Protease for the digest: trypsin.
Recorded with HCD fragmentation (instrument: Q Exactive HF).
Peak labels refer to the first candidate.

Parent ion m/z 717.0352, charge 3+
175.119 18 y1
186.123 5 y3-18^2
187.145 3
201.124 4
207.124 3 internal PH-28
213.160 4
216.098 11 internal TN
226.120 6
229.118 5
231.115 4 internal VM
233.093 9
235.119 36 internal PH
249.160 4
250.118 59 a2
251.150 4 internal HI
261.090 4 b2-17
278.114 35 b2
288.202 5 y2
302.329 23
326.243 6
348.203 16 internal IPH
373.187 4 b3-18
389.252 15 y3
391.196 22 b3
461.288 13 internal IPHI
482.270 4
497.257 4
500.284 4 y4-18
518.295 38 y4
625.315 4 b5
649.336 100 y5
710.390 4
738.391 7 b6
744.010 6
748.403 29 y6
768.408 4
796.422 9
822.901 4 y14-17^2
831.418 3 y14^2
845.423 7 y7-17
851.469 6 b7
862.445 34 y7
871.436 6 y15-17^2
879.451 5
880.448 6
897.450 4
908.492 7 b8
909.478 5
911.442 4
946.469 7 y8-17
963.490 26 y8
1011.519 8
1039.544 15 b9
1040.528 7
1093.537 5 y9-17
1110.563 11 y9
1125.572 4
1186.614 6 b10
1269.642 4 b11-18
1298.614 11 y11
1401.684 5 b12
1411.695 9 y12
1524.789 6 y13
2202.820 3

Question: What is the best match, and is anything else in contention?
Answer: NYIPHILGMFTNVMETLR (confidence 99%)

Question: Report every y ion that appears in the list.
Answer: y1, y2, y3, y4, y5, y6, y7, y8, y9, y11, y12, y13 and y14.

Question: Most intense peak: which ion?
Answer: m/z 649.336, ion y5, the last 5 residues (METLR), charge 1+.

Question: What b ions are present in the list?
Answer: b2, b3, b5, b6, b7, b8, b9, b10 and b12.

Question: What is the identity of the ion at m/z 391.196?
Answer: You are looking at b3 at m/z 391.196, which corresponds to the first 3 residues (NYI), charge 1+.